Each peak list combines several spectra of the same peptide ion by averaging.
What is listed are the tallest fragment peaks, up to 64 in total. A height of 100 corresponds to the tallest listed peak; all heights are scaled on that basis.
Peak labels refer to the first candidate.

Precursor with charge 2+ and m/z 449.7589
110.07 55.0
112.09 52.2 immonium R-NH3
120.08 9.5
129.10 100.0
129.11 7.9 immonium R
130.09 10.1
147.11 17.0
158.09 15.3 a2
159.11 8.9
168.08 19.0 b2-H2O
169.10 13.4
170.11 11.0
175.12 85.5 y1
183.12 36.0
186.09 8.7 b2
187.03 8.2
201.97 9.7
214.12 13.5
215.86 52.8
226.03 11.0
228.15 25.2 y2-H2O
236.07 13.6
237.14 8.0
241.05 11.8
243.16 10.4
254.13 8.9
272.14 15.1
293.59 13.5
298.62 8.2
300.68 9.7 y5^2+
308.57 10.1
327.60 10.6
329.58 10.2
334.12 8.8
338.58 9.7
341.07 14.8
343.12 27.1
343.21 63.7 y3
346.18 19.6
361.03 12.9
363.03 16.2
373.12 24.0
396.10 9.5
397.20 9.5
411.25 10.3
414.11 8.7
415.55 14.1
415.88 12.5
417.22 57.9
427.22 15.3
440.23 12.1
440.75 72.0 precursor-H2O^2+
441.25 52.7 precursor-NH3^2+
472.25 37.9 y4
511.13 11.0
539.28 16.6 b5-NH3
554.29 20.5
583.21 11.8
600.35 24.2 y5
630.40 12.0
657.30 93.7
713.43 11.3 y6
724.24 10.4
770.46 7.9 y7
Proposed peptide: QGLKEPAR, very strong, 99%
Modified residues: none
Explained intensity: 36%
Stretches of unproven order: P6-A7

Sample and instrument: The biological material was derived from Escherichia coli. Fragmentation | HCD.